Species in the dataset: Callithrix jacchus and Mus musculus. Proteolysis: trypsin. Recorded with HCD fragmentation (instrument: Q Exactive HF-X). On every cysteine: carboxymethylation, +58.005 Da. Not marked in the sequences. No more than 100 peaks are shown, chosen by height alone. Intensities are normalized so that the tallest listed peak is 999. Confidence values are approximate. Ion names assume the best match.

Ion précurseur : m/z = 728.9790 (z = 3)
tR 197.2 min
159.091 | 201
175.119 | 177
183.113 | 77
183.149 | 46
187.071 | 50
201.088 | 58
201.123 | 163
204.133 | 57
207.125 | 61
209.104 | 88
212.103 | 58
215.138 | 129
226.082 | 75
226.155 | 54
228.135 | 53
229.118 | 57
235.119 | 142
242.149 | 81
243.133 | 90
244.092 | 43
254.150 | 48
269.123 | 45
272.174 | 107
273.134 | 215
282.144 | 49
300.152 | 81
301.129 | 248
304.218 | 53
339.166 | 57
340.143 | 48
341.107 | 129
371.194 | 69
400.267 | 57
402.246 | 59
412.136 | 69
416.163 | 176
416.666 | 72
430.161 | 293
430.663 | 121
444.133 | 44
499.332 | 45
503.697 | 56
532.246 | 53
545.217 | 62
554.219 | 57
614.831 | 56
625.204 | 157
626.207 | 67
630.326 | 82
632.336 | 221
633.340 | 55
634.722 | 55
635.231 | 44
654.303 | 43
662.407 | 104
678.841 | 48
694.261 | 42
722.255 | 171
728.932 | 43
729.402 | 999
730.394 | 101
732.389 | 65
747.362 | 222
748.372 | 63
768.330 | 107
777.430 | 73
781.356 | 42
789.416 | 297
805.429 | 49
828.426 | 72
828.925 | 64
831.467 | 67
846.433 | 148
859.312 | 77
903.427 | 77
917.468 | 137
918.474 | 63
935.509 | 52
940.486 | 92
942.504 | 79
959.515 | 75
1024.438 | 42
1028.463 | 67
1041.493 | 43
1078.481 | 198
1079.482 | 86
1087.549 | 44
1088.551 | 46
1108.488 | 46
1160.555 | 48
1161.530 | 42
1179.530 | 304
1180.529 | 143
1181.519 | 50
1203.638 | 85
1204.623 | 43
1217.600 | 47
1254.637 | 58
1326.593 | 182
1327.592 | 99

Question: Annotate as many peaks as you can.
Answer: y1 = 175.119; a2 = 273.134; b2 = 301.129; y3 = 402.246; b6++ = 430.161; b6++ 13C = 430.663; b3-H2O = 444.133; b7++ = 503.697; b8-H2O++ = 545.217; b8++ = 554.219; b4 = 625.204; b4 13C = 626.207; y5 = 632.336; y5 13C = 633.340; b9++ = 634.722; a5 = 694.261; b5 = 722.255; y6 = 747.362; y6 13C = 748.372; y7-H2O = 828.426; y7 = 846.433; b6 = 859.312; y8 = 917.468; y8 13C = 918.474; y16++ = 1024.438; y9 = 1078.481; y9 13C = 1079.482; y10-H2O = 1161.530; y10 = 1179.530; y10 13C = 1180.529; y11 = 1326.593; y11 13C = 1327.592

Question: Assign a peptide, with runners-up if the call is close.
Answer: HYCYPHFTCAVDTENIR (confidence 0.99)